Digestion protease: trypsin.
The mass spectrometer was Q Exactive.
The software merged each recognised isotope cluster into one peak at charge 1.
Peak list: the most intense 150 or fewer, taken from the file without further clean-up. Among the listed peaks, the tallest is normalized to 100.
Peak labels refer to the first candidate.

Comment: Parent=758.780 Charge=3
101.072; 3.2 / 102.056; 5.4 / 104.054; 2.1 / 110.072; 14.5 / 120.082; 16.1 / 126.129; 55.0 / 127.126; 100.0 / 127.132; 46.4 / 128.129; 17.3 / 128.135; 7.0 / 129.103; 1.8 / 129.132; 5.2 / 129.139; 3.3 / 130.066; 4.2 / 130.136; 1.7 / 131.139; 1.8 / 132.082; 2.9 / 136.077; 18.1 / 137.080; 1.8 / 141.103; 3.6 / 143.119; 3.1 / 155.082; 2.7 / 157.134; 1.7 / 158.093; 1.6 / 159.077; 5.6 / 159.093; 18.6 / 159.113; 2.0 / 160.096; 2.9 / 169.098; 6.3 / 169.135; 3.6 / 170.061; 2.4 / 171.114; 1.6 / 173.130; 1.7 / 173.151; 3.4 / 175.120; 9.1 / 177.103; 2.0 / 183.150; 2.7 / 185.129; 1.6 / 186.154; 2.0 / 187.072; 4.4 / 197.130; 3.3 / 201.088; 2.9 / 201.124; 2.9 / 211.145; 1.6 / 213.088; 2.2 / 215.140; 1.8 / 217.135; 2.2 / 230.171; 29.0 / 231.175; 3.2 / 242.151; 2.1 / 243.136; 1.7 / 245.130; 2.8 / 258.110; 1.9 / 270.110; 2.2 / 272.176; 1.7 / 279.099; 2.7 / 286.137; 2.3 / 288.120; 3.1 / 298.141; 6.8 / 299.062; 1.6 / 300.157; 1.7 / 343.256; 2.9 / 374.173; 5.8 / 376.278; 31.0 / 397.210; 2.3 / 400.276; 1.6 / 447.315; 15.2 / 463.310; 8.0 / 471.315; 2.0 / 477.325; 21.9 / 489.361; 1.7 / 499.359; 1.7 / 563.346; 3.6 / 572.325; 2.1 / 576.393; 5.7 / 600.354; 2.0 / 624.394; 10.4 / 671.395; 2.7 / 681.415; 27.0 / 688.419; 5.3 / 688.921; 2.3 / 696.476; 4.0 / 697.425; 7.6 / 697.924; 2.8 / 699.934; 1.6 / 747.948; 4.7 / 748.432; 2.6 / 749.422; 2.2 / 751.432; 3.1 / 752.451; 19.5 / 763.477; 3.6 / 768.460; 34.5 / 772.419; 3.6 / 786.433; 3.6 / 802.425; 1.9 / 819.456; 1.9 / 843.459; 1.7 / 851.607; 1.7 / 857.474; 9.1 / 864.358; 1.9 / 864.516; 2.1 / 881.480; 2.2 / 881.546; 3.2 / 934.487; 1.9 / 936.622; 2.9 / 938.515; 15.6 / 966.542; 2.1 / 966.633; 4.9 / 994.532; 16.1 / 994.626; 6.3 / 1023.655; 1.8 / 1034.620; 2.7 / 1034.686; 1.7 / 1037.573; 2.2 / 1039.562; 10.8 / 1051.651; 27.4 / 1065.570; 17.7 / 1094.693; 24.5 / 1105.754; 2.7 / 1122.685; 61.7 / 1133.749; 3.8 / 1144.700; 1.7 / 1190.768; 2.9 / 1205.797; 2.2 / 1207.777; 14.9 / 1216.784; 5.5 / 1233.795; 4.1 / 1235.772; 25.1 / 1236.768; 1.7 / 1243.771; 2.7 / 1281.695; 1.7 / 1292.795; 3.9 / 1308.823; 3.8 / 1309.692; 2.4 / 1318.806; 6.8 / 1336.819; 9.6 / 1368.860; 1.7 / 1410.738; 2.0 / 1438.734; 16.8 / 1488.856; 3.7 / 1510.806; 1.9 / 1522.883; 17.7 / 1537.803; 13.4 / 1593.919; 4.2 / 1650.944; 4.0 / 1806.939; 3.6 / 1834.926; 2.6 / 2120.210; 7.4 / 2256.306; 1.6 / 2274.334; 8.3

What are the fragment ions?
  376.278 y1
  477.325 y2
  624.394 y3
  681.415 y4
  752.451 y5
  938.515 y7
  1039.562 y8
  966.542 y17^2
  343.256 b1
  499.359 b2
  768.460 b5
  881.546 b6
  994.626 b7
  1051.651 b8
  1122.685 b9
  1235.772 b10
  1336.819 b11
  697.425 b12^2
  1522.883 b13
  1593.919 b14
  1650.944 b15
  1488.856 y13-18
  751.432 b5-17
  864.516 b6-17
  1034.620 b8-17
  1318.806 b11-18
  688.419 b12-18^2
  966.633 a7
  1023.655 a8
  1094.693 a9
  1207.777 a10
  1308.823 a11
  2274.334 p
  143.119 int(LG-28)
  155.082 int(PG)
  157.134 int(AL-28)
  159.077 int(TG)
  171.114 int(LG)
  185.129 int(AL)
  187.072 int(GE)
  197.130 int(LT-18)
  201.088 int(EA)
  215.140 int(LT)
  242.151 int(LGA)
  258.110 int(GEA)
  270.110 int(PGD)
  288.120 int(TGE)
  102.056 imm(E)
  120.082 imm(F)
  230.171 cleaved tag
  126.129 reporter
  127.126 reporter
  127.132 reporter
  128.129 reporter
  128.135 reporter
  129.132 reporter
  129.139 reporter
  130.136 reporter
  131.139 reporter
  231.175 cleaved tag M+1
  688.921 b12-18^2 M+1
  697.924 b12^2 M+1
  1236.768 b10 M+1

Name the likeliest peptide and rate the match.
[TMT6plex]-IRPGDILGALTGEAGFTK[TMT6plex] (firm)

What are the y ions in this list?
y1, y2, y3, y4, y5, y7, y8 and y17.

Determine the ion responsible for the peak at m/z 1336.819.
It is b11 at m/z 1336.819: the first 11 residues (IRPGDILGALT), charge 1+.

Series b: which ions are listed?
b1, b2, b5, b6, b7, b8, b9, b10, b11, b12, b13, b14 and b15.